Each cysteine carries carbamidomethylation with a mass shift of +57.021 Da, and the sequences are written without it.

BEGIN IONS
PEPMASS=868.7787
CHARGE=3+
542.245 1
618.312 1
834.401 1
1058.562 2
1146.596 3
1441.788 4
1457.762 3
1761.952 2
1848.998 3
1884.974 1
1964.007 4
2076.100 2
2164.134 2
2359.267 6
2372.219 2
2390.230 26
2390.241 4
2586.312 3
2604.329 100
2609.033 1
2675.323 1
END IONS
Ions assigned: 1058.562 y18++, 2359.267 y20, 1964.007 b17-NH3, 2604.329 parent
Putative peptide: MNN[Deamidated]KPLFLHHVIMHGIPNFESK 20%; alternatively MN[Deamidated]NKPLFLHHVIMHGIPNFESK 15%; alternatively none of these 65%

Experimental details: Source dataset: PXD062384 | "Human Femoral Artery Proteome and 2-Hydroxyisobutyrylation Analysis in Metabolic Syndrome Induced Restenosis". Source organism: Homo sapiens. For digestion, trypsin was used. The peptides were measured on timsTOF Pro. These are deconvoluted peaks, so an ion of higher charge, the precursor included, can appear at its 1+ m/z.